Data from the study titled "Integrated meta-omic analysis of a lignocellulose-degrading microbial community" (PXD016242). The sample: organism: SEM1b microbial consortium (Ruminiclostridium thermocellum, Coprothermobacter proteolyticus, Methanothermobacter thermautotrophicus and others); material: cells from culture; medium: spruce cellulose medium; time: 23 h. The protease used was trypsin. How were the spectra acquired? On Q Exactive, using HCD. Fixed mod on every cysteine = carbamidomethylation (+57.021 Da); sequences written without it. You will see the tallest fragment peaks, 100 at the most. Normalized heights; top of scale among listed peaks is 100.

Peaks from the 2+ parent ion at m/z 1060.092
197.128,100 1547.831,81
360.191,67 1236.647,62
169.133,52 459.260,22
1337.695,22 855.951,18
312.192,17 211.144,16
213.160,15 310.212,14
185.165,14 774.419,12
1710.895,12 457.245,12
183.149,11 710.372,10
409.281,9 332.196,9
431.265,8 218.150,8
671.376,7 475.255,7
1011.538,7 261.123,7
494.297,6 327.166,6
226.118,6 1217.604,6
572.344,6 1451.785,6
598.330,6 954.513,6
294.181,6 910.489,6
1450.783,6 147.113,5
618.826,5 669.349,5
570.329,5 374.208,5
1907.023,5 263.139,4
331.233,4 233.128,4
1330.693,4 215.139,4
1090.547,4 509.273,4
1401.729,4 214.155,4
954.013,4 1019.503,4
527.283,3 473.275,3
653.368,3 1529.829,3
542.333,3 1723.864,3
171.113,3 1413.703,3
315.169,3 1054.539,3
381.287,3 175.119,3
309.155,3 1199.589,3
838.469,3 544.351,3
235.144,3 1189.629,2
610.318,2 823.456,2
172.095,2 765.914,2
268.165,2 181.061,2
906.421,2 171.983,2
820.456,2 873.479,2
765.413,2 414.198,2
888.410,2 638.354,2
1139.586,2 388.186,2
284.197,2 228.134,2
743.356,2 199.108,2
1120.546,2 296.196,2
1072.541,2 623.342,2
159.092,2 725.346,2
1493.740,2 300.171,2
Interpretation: VIPVYPITPQTSISEYLAK
Assignment confidence: 0.99
Competing matches: none
Matched intensity: 83%
Bonds covered: 17 of 18
Source protein: Pyruvate synthase subunit PorA (porA, P56810)
Residues: 23-41
Precursor neutral mass: 2118.169 Da
Order taken from the database: V1-I2
Peak annotations:
* 147.11 = y1
* 218.15 = y2
* 331.23 = y3
* 494.30 = y4
* 623.34 = y5
* 710.37 = y6
* 823.46 = y7
* 910.49 = y8
* 1011.54 = y9
* 1139.59 = y10
* 1236.65 = y11
* 618.83 = y11(2+)
* 1337.70 = y12
* 669.35 = y12(2+)
* 1450.78 = y13
* 1547.83 = y14
* 774.42 = y14(2+)
* 1710.90 = y15
* 855.95 = y15(2+)
* 1907.02 = y17
* 954.01 = y17(2+)
* 213.16 = b2
* 310.21 = b3
* 409.28 = b4
* 572.34 = b5
* 610.32 = y11-NH3(2+)
* 1529.83 = y14-H2O
* 765.41 = y14-H2O(2+)
* 185.17 = a2
* 381.29 = a4
* 544.35 = a5
* 169.13 = int(PV-CO)
* 171.11 = int(TP-CO)
* 183.15 = int(IP-CO)
* 197.13 = int(PV)
* 199.11 = int(TP)
* 211.14 = int(IP)
* 215.14 = int(IT)
* 226.12 = int(PQ)
* 233.13 = int(YP-CO)
* 235.14 = int(VY-CO)
* 261.12 = int(YP)
* 263.14 = int(VY)
* 294.18 = int(PIT-H2O)
* 309.16 = int(TPQ-H2O)
* 312.19 = int(PIT)
* 327.17 = int(TPQ)
* 360.19 = int(PVY)
* 374.21 = int(YPI)
* 414.20 = int(PQTS)
* 457.25 = int(PVYP)
* 473.28 = int(IPVY)
* 475.26 = int(YPIT)
* 527.28 = int(PQTSI)
* 570.33 = int(PVYPI)
* 638.35 = int(PITPQT)
* 671.38 = int(PVYPIT)
* 765.91 = y14-H2O(2+)+i
* 954.51 = y17(2+)+i
* 1451.79 = y13+i